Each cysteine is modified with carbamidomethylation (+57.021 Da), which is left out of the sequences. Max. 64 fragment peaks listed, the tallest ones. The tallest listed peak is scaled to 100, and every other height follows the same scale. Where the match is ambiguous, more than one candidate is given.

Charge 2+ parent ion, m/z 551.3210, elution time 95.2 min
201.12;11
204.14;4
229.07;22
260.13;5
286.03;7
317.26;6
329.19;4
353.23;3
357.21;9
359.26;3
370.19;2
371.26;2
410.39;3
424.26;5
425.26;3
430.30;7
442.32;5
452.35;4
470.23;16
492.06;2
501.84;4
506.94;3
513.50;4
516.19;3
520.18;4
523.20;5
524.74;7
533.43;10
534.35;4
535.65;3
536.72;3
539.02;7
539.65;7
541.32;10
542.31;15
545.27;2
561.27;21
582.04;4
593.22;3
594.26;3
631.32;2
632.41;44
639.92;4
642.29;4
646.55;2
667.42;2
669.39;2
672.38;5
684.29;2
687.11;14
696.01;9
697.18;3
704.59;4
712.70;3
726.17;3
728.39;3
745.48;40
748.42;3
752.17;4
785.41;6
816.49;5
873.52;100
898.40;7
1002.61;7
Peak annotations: nothing assigned
Best match: not identified

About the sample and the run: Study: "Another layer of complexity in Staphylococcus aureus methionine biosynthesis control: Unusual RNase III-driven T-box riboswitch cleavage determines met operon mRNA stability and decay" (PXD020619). Sample source (organism): Staphylococcus aureus subsp. aureus str. Newman. Experimental condition: strain: Newman; material: cells; medium: chemically defined medium without methionine; treatment: methionine addition after methionine deprivation; dose: 10 mM methionine; time: 240 min after methionine addition; method: Orbitrap Elite, label-free. Digested with trypsin. Spectra were acquired by CID fragmentation. Fragment m/z values are accurate only to about 0.5.